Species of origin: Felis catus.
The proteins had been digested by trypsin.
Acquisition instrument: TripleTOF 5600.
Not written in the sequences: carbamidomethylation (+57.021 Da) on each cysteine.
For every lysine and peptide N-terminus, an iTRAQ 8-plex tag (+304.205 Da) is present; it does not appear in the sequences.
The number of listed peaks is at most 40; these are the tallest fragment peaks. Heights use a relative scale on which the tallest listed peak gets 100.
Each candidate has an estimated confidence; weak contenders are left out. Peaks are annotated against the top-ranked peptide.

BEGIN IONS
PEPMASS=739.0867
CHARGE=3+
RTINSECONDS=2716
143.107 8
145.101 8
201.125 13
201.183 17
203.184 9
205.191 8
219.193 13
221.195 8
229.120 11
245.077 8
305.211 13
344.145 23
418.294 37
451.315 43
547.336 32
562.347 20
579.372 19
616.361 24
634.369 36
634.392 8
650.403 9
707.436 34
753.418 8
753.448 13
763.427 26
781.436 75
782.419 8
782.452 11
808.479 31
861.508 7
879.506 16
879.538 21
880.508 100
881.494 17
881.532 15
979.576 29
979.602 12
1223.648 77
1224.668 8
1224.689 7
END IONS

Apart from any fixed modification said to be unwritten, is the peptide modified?
None.

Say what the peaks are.
mz,ion
451.315,y1 +K
579.372,y2 +Q
650.403,y3 +A
707.436,y4 +G
808.479,y5 +T
879.506,y6 +A
418.294,b1 +I
547.336,b2 +E
634.369,b3 +S
781.436,b4 +F
880.508,b5 +V
979.576,b6 +V
1223.648,b8 +ED
562.347,y2-NH3
861.508,y6-H2O
616.361,b3-H2O
763.427,b4-H2O
245.077,ED internal
344.145,VED internal
305.211,whole tag

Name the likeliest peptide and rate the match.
{"IESFVVEDIATGAQK": 0.99}

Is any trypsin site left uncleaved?
None.

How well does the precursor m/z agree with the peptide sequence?
+1.1 ppm, based on a calculated m/z of 739.0859.

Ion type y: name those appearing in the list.
y1, y2, y3, y4, y5 and y6.